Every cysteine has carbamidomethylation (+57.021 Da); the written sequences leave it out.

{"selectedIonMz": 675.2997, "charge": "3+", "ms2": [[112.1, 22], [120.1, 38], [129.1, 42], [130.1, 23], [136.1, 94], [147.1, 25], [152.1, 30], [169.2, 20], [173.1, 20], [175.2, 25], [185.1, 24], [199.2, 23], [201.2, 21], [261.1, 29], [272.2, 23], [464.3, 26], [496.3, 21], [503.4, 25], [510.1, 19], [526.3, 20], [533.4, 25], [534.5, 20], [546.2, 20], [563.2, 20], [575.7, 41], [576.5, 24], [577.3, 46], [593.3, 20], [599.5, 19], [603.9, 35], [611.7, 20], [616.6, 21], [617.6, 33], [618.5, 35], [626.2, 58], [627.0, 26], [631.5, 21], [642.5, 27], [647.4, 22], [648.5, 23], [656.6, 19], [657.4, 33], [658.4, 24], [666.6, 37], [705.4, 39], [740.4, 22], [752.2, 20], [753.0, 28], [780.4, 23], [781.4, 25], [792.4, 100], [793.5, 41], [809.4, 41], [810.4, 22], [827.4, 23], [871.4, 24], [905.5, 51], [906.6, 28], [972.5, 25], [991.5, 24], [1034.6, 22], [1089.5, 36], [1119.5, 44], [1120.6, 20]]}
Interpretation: SRS[Phospho]LSESYELSSDLQDK (possible, 50%); alternatively S[Phospho]RSLSESYELSSDLQDK (unlikely, 25%); alternatively SRSLS[Phospho]ESYELSSDLQDK (unlikely, 20%)
Same sequence; the site is what is uncertain.
Protein: IQ motif and SEC7 domain-containing protein 1 (IQSEC1, Q6DN90)
Residues: 103-119
Observed mass: 2022.877 Da
Identified fragments for the first candidate:
792.4  y7
136.1  imm Y
905.5  y8
1119.5  b9
129.1  y1-H2O
793.5  y7 iso1
705.4  y6
618.5  y5
906.6  y8 iso1
503.4  y4
147.1  y1
972.5  b8-H2O
827.4  b7
1034.6  y9
740.4  b6
593.3  b5-H2O
1120.6  b9 iso1
599.5  y10²⁺

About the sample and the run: Origin (species): Homo sapiens. The experiment used Orbitrap Fusion Lumos as its mass spectrometer. MS2 resolution: low (0.5 m/z tolerance).